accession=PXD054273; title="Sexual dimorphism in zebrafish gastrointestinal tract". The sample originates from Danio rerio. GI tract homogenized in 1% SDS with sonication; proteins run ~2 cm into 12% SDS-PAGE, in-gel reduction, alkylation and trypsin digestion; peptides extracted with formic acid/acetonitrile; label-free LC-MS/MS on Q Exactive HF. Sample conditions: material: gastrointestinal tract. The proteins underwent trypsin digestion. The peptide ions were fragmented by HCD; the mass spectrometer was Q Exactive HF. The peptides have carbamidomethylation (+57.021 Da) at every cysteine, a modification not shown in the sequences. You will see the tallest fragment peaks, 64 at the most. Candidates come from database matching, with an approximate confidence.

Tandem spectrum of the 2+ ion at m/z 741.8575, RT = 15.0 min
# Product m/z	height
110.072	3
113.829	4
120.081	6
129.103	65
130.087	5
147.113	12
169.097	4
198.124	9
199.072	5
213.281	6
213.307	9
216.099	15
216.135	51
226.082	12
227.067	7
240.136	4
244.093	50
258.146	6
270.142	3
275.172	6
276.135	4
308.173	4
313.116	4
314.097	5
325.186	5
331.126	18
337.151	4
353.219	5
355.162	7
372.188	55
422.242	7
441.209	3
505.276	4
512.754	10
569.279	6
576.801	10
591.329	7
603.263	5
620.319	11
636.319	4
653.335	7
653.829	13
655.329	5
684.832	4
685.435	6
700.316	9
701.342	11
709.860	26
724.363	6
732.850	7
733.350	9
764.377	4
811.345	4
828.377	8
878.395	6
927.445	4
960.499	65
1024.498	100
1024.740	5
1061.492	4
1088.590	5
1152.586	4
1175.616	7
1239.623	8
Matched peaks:
- 1024.498: y8+
- 960.499: y8-CH4SO+
- 129.103: y1-H2O+
- 216.135: internal SK
- 244.093: b2+
- 709.860: precursor-CH4SO++
- 331.126: b3+
- 216.099: a2+
- 147.113: y1+
- 226.082: b2-H2O+
- 620.319: y10++
- 512.754: y8++
- 576.801: y9++
- 733.350: precursor-NH3++
- 700.316: y5+
- 198.124: internal SK-H2O
- 828.377: y6+
- 1239.623: y10+
- 422.242: y3+
- 732.850: precursor-H2O++
- 227.067: b2-NH3+
- 258.146: y2-NH3+
- 569.279: y4+
- 275.172: y2+
- 120.081: imm(F)
- 603.263: internal PVQMM[Oxidation]
- 1088.590: y9-CH4SO+
- 130.087: y1-NH3+
- 325.186: internal PVQ
- 314.097: b3-NH3+
- 927.445: y7+
- 684.832: y11++
- 811.345: y6-NH3+
- 313.116: b3-H2O+
- 636.319: y5-CH4SO+
- 505.276: y4-CH4SO+
- 764.377: y6-CH4SO+
- 1152.586: y9+
- 276.135: internal FQ
- 441.209: b4-H2O+
Proposed sequence: NESKPVQMM[Oxidation]FQK
Chance of being right: 95%
Competing matches: NESKPVQM[Oxidation]MFQK (prob. 5%)
Localization is not certain.
PTMs: oxidation on M9; Precursor mass error: -0.2 ppm; Explained intensity: 76%; Backbone bonds with an ion: 11 of 11; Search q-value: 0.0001; Protein match: Serpin B6 (serpinb1l3, Q7T309); Residues: 191-202